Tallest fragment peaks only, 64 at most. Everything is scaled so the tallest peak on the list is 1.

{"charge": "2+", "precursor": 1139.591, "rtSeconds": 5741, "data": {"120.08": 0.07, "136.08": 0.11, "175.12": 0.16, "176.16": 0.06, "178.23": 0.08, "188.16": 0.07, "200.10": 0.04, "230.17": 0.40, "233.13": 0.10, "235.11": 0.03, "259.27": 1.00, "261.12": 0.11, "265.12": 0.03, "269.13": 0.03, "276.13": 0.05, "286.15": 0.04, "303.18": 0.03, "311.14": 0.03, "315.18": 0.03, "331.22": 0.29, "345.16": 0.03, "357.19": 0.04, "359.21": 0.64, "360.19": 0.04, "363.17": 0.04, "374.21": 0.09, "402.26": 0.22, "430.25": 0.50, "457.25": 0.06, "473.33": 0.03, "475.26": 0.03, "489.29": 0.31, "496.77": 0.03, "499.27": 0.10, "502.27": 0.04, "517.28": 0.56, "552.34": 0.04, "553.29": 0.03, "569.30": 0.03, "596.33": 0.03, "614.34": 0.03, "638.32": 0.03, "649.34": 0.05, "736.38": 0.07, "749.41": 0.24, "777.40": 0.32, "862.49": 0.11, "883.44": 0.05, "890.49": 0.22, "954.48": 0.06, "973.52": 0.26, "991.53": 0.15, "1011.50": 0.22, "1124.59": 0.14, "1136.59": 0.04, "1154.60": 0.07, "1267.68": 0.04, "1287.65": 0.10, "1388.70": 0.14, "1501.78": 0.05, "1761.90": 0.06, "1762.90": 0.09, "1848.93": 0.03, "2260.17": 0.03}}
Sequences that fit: {"(tmt)-EASPYLTYLGAFSFQAQR": "99%"}
PTMs: a TMT 6/10/11-plex tag on the N-terminus
Molecular formula: C103[13C]4H157N24[15N]O30
Theoretical neutral mass: 2277.1633 Da
Share of listed intensity explained: 81%
Cleavages seen: 17 of 17
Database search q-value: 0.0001
Precursor neutral mass: 2277.167 Da
Peak labels:
m/z 120.08: immonium F
m/z 136.08: immonium Y
m/z 175.12: y(1)
m/z 200.10: internal QA
m/z 230.17: intact tag
m/z 233.13: internal PY-28
m/z 235.11: internal FS
m/z 261.12: internal PY
m/z 265.12: internal TY
m/z 276.13: internal FQ
m/z 286.15: y(2)-17
m/z 303.18: y(2)
m/z 331.22: a(1)
m/z 345.16: internal SFQ-18
m/z 357.19: y(3)-17
m/z 359.21: b(1)
m/z 363.17: internal SFQ
m/z 374.21: y(3)
m/z 402.26: a(2)
m/z 430.25: b(2)
m/z 475.26: internal PYLT
m/z 489.29: a(3)
m/z 499.27: b(3)-18
m/z 502.27: y(4)
m/z 517.28: b(3)
m/z 596.33: b(4)-18
m/z 614.34: b(4)
m/z 638.32: internal PYLTY
m/z 649.34: y(5)
m/z 736.38: y(6)
m/z 749.41: a(5)
m/z 777.40: b(5)
m/z 862.49: a(6)
m/z 883.44: y(7)
m/z 890.49: b(6)
m/z 954.48: y(8)
m/z 973.52: b(7)-18
m/z 991.53: b(7)
m/z 1011.50: y(9)
m/z 1124.59: y(10)
m/z 1136.59: b(8)-18
m/z 1154.60: b(8)
m/z 1267.68: b(9)
m/z 1287.65: y(11)
m/z 1388.70: y(12)
m/z 1501.78: y(13)
m/z 1761.90: y(15)
m/z 1762.90: y(15) isotope
m/z 1848.93: y(16)

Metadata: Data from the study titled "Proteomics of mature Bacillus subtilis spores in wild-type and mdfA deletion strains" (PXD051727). Species of origin: Bacillus subtilis PY79. Recorded for this sample: strain: PY79; material: mature spores; extract: high pH reversed-phase peptide fraction; fraction: 6. Enzyme used for proteolysis: trypsin. The instrument in this experiment was Orbitrap Fusion.